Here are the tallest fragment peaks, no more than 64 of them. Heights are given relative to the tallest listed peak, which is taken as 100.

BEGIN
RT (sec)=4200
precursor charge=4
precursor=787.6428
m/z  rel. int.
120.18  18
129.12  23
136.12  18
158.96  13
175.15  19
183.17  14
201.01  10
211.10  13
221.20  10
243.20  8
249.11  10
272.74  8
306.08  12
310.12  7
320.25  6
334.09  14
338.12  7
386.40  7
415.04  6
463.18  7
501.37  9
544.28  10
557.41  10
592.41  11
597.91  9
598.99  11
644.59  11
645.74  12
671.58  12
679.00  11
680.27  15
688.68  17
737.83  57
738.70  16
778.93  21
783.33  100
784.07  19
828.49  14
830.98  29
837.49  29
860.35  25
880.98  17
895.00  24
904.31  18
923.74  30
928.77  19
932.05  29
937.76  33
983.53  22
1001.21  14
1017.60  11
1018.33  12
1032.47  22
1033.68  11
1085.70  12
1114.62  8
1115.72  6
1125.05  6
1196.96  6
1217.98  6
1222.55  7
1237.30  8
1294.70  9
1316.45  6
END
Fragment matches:
544.28,y4+
272.74,y4++
1085.70,y9+
737.83,y12++ +FNQ
830.98,y14++ +AD
895.00,y15++ +Q
1017.60,y18++ +SSA
679.00,y18+++
937.76,y25+++
201.01,b2+ +EA
338.12,b3+ +H
501.37,b9++
1114.62,b10+ +L
680.27,b13++ +SSA
837.49,b16++ +QAD
645.74,b18+++ +FN
688.68,b19+++ +Q
129.12,y1-H2O+
243.20,y2-NH3+
183.17,b2-H2O+
320.25,b3-H2O+
828.49,b16-H2O++
310.12,a3+
983.53,b9-H2O+ or y26+++
783.33,prec-H2O++++
120.18,immonium F
1115.72,b10+ isotope
Suggested sequence: EAHDAFRSSLSSAQADFNQLAELDRQIK, strong
Molecular formula: C134H211N41O47
Precursor mass error: +1.3 ppm
Intensity explained: 51%
Bonds covered: 10 of 27
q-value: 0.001
Measured neutral mass: 3146.542 Da
Order not shown by the fragments: E1-A2, D4-S9, S11-A13, A15-D16, F17-N18, L20-D24, R25-K28

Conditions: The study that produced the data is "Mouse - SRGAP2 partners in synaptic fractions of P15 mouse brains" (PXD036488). Sample organism: Mus musculus. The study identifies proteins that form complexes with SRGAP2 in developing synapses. The enzyme used for digestion was trypsin. Instrument and fragmentation method: Orbitrap Fusion, HCD. The fragment scans are low resolution (about ±0.5 m/z).